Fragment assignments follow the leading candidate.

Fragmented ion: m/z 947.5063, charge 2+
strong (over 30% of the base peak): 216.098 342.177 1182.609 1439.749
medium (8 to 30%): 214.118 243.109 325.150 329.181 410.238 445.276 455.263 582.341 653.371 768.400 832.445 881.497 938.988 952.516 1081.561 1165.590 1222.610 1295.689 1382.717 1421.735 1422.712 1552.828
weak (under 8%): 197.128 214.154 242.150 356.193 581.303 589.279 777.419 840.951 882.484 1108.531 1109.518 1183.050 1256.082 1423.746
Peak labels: y4 (445.276), y5 (582.341), y6 (653.371), y7 (768.400), y9 (952.516), y10 (1081.561), y11 (1182.609), y12 (1295.689), y13 (1382.717), y14 (1439.749), y15 (1552.828), y16²⁺ (840.951), b2 (214.118), b3 (342.177), b4 (455.263), y11-NH3 (1165.590), y14-H2O (1421.735), y14-NH3 (1422.712), y16-NH3²⁺ (832.445), b3-NH3 (325.150), b6-H2O (581.303), prec-NH3²⁺ (938.988), internal QI-CO (214.154), internal QI (242.150), internal NQ (243.109), internal NQI (356.193)
Leading candidate: VNQIGSITEAIDAHNLAK
Assignment confidence: 0.99
Monoisotopic mass: 1892.9956 Da
Matched intensity: 80%
Backbone bonds with an ion: 12 of 17
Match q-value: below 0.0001
Source protein: Enolase (NEZAVI_LOCUS12831, A0A9P0HMG5)
Position in protein: 362-379
Precursor neutral mass: 1892.998 Da
Residues whose order the peaks leave open: V1-N2, A10-I11, N15-K18

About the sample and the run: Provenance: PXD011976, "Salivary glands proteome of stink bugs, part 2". The sample was taken from Nezara viridula. Salivary glands from four mature females dissected, crushed and sonicated in extraction buffer; reduced, alkylated, cleaned up with a 2D Clean-Up Kit, digested in solution with trypsin; LC-MS/MS on Q Exactive Plus, positive ion mode. Experimental condition: material: salivary glands; sex and stage: mature female; extract: soluble protein extract, trypsin digest. Digestion of the proteins employed trypsin. Measurements were performed with Q Exactive Plus as the instrument.